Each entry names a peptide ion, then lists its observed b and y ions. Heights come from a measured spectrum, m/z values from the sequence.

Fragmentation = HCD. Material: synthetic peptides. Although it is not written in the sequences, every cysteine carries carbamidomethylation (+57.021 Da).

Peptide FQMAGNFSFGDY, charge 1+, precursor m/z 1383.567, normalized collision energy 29
182.081	0.07 = y1
276.134	1.00 = b2
297.108	0.14 = y2
354.130	0.16 = y3
407.175	0.53 = b3
478.212	0.39 = b4
501.198	0.45 = y4
535.233	0.32 = b5
588.230	0.26 = y5
649.276	0.39 = b6
735.298	0.31 = y6
796.345	0.64 = b7
849.341	0.13 = y7
883.377	0.17 = b8
906.363	0.13 = y8
977.400	0.15 = y9
1030.445	0.09 = b9
1087.467	0.05 = b10
1108.440	0.13 = y10
1202.494	0.06 = b11

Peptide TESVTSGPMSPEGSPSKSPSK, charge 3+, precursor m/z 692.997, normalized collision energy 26
147.113	0.03 = y1
231.098	0.39 = b2
318.130	0.15 = b3
331.198	0.02 = y3
417.198	0.02 = b4
518.246	0.02 = b5
550.783	0.07 = y11 2+
594.299	0.03 = y12 2+
708.345	0.24 = y14 2+
730.409	0.03 = y7
736.856	0.36 = y15 2+
780.372	0.43 = y16 2+
830.896	0.90 = y17 2+
874.463	0.02 = y9
880.430	0.20 = y18 2+
923.946	1.00 = y19 2+
1100.558	0.09 = y11
1187.590	0.03 = y12

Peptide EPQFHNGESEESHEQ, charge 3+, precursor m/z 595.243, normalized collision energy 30
147.076	0.16 = y1
227.103	0.03 = b2
276.119	0.08 = y2
315.130	0.02 = y5 2+
379.651	0.03 = y6 2+
405.680	0.04 = b7 2+
413.178	0.35 = y3
423.167	0.19 = y7 2+
487.689	0.04 = y8 2+
500.210	0.66 = y4
573.221	0.01 = y10 2+
578.239	0.04 = b10 2+
629.253	1.00 = y5
641.750	0.31 = y11 2+
642.760	0.06 = b11 2+
715.284	0.38 = y12 2+
758.295	0.47 = y6
779.314	0.10 = y13 2+
827.840	0.03 = y14 2+
845.327	0.92 = y7
939.396	0.01 = b8
974.370	0.09 = y8
1031.391	0.06 = y9
1145.434	0.10 = y10

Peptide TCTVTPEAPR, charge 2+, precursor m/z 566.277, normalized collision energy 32
175.119	0.02 = y1
262.086	0.47 = b2
272.172	0.07 = y2
285.156	0.06 = y5 2+
335.680	0.03 = y6 2+
343.209	0.15 = y3
363.133	0.16 = b3
385.214	0.01 = y7 2+
462.202	0.04 = b4
472.251	0.03 = y4
515.753	0.02 = y9 2+
563.249	0.02 = b5
569.304	0.86 = y5
670.352	0.73 = y6
769.420	0.42 = y7
870.468	1.00 = y8
1030.499	0.01 = y9

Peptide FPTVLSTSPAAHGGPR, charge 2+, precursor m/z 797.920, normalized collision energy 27
175.119	0.02 = y1
245.128	0.10 = b2
346.176	0.15 = b3
386.215	0.10 = y4
445.245	0.24 = b4
519.260	0.04 = y11 2+
523.274	0.11 = y5
558.329	0.25 = b5
575.802	0.07 = y12 2+
594.311	0.04 = y6
625.336	0.09 = y13 2+
645.361	0.09 = b6
665.348	0.02 = y7
675.860	0.13 = y14 2+
724.386	0.34 = y15 2+
746.408	0.03 = b7
762.401	0.71 = y8
833.440	0.05 = b8
849.433	0.42 = y9
950.480	0.39 = y10
1037.512	1.00 = y11
1072.567	0.03 = b11
1150.596	0.71 = y12
1209.626	0.06 = b12
1249.665	0.14 = y13
1350.712	0.15 = y14

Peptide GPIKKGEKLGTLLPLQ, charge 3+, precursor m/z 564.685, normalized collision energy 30
147.076	0.85 = y1
155.081	0.07 = b2
260.160	0.10 = y2
268.166	0.05 = b3
357.213	0.28 = y3
396.261	0.03 = b4
419.761	0.01 = b8 2+
470.297	0.01 = y4
476.303	0.02 = b9 2+
504.814	0.01 = b10 2+
524.355	0.03 = b5
555.338	0.04 = b11 2+
556.340	0.01 = y10 2+
581.377	0.03 = b6
583.381	0.01 = y5
611.880	0.18 = b12 2+
668.422	1.00 = b13 2+
710.420	0.03 = b7
716.948	0.28 = b14 2+
773.490	0.48 = b15 2+
838.515	0.02 = b8
951.599	0.02 = b9
1008.620	0.01 = b10
1222.752	0.01 = b12
1335.836	0.02 = b13

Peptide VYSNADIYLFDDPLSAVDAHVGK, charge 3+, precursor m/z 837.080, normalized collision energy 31
147.113	0.41 = y1
204.134	0.33 = y2
263.139	0.35 = b2
303.203	0.21 = y3
440.262	0.39 = y4
511.299	0.44 = y5
547.304	0.50 = y11 2+
626.326	0.41 = y6
650.278	0.16 = b6
662.331	0.23 = y13 2+
725.394	0.45 = y7
792.407	0.26 = y15 2+
796.431	0.62 = y8
873.938	0.34 = y16 2+
883.463	1.00 = y9
926.425	0.20 = b8
996.547	0.27 = y10
1093.600	0.98 = y11
1124.050	0.20 = y21 2+
1208.627	0.20 = y12
1323.654	0.37 = y13
1470.722	0.36 = y14

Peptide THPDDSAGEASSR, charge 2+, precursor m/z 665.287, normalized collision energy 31
239.114	0.59 = b2
420.220	0.03 = y4
546.234	0.08 = y11 2+
606.284	0.05 = y6
614.763	0.05 = y12 2+
677.321	0.03 = y7
724.290	0.01 = b7
764.353	0.07 = y8
879.380	0.09 = y9
994.407	0.04 = y10
1091.460	1.00 = y11

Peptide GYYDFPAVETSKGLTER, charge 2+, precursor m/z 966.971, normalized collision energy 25
175.119	0.10 = y1
221.092	0.05 = b2
384.155	0.04 = b3
499.182	0.21 = b4
575.315	0.14 = y5
644.349	0.72 = y12 2+
646.251	0.36 = b5
703.410	0.04 = y6
717.883	0.77 = y13 2+
775.396	0.26 = y14 2+
790.442	0.09 = y7
814.341	0.03 = b7
856.928	0.21 = y15 2+
891.489	0.16 = y8
913.409	0.15 = b8
938.460	0.03 = y16 2+
1020.532	0.30 = y9
1042.452	0.03 = b9
1119.600	0.12 = y10
1190.638	0.13 = y11
1287.690	1.00 = y12
1434.759	0.05 = y13

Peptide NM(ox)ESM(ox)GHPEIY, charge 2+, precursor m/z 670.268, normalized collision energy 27
182.081	0.50 = y1
262.086	0.91 = b2
295.165	0.31 = y2
391.128	0.24 = b3
478.160	0.09 = b4
521.261	0.56 = y4
523.189	0.51 = b9 2+
579.731	0.88 = b10 2+
613.247	0.33 = y10 2+
625.196	0.13 = b5
715.341	0.25 = y6
819.276	0.42 = b7
862.376	0.21 = y7
949.408	0.84 = y8
1045.371	0.27 = b9
1078.451	1.00 = y9

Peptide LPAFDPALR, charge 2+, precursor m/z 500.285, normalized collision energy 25
175.119	0.01 = y1
211.144	0.10 = b2
282.181	0.05 = b3
288.203	0.01 = y2
395.216	0.01 = y7 2+
429.250	0.02 = b4
443.743	1.00 = y8 2+
456.293	0.17 = y4
544.277	0.06 = b5
571.320	0.08 = y5
712.366	0.01 = b7
718.388	0.10 = y6
789.425	0.22 = y7
886.478	0.07 = y8